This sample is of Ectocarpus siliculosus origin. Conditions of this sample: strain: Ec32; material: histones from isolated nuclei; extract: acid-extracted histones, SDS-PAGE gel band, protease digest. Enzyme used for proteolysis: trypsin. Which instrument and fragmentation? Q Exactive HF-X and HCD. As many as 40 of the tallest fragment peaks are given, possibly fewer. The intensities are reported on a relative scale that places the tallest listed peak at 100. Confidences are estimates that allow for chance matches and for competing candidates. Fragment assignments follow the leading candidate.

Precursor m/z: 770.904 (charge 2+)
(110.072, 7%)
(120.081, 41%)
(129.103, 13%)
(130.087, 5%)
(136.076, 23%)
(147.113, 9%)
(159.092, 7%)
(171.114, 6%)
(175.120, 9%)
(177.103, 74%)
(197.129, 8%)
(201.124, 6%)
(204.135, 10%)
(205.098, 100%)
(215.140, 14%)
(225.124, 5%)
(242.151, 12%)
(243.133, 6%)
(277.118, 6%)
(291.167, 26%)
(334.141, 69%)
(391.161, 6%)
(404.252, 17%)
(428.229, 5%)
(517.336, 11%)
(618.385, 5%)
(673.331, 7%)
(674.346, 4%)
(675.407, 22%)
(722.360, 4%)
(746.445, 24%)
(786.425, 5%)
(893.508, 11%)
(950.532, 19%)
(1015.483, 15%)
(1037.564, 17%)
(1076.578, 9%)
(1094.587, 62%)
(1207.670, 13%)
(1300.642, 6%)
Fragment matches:
205.098  b2
177.103  a2
334.141  b3
1094.587  y12
120.081  imm F
291.167  y3
746.445  y8
675.407  y7
950.532  y10
1037.564  y11
404.252  y4
215.140  internal TL
1207.670  y13
129.103  y1-H2O
517.336  y5
893.508  y9
204.135  y2
147.113  y1
1076.578  y12-H2O
197.129  internal TL-H2O
277.118  internal FE
243.133  internal EI
171.114  internal IG
201.124  internal LS
618.385  y6
225.124  internal EI-H2O
130.087  y1-NH3
Candidate: GFEIGSGFAGTLLSGK 99%
Modifications: none | Chemical formula: C70H109N17O22 | Monoisotopic mass: 1539.7933 Da | Share of listed intensity explained: 85% | Protein: chorismate synthase (Esi_0031_0082, D8LKW5) | Residues: 290-305 | Taxon: Ectocarpus siliculosus | Neutral mass: 1539.793 Da